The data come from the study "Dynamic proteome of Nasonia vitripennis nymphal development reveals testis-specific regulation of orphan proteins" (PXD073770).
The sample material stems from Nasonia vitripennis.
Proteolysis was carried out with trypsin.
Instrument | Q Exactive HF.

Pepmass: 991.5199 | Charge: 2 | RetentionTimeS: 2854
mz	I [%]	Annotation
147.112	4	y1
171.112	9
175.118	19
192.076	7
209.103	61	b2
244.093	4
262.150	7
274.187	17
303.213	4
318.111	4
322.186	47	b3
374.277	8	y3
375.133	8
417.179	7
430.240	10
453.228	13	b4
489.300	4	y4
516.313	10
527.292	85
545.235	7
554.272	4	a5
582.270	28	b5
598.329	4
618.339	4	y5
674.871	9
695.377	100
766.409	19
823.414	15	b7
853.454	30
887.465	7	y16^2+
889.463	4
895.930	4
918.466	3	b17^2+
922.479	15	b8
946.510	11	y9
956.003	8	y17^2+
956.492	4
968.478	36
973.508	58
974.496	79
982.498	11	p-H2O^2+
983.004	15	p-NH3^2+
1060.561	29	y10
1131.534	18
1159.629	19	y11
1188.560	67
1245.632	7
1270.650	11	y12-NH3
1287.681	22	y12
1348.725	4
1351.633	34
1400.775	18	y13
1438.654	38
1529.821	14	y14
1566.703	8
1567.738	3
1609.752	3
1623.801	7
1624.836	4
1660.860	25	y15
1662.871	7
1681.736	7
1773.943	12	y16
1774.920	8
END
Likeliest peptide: AHIMEIQVNGGTIEDKVK
Certainty: firm
Elemental formula: C85H144N24O28S
Precursor error: -2.5 ppm
Explained intensity: 35%
Neutral mass: 1981.025 Da
Probably mixed in: VAMDQSYGYDSAPAPPASR/2 at m/z 991.95, with 171.11 b2; 175.12 y1; 262.15 y2; 417.18 b4; 430.24 y4; 527.29 y5; 545.24 b5; 598.33 y6; 695.38 y7; 853.45 y9; 968.48 y10; 1131.53 y11; 1188.56 y12; 1351.63 y13; 1438.65 y14; 1681.74 y16